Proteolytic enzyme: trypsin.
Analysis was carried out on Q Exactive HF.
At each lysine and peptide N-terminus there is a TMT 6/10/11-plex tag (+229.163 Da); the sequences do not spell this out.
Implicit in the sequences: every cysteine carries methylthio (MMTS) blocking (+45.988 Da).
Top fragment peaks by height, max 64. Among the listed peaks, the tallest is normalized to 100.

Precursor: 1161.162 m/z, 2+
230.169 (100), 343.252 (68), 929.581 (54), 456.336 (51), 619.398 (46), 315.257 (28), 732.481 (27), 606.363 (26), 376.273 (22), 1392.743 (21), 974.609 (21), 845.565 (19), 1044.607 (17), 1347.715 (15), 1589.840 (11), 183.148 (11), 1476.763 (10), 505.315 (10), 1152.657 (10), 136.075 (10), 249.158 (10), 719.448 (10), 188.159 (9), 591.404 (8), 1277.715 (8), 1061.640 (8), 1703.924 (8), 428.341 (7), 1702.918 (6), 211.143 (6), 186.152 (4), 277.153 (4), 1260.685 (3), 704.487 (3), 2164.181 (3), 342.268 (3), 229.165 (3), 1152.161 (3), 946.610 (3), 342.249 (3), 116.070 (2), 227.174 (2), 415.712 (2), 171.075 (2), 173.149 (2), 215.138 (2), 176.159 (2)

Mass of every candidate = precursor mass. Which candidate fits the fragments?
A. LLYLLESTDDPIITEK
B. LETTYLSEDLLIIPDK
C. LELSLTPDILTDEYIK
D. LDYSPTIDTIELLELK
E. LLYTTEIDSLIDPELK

Option A. Matches among the b and y ions: 20 for A, 2 for B, 2 for C, 3 for D and 6 for E.

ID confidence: secure, 99%
Fragment matches:
mz,ion
376.273,y1
505.315,y2
606.363,y3
719.448,y4
929.581,y6
1044.607,y7
1260.685,y9
1347.715,y10
1476.763,y11
1589.840,y12
1702.918,y13
343.252,b1
456.336,b2
619.398,b3
732.481,b4
845.565,b5
974.609,b6
1061.640,b7
1277.715,b9
1392.743,b10
315.257,a1
428.341,a2
591.404,a3
704.487,a4
946.610,a6
1152.161,p-H2O++
1152.657,p-NH3++
183.148,internal PI-CO
211.143,internal PI
215.138,internal IT
227.174,internal LL
249.158,internal LY-CO
277.153,internal LY
136.075,imm. Y
230.169,cleaved tag
1703.924,y13 isotope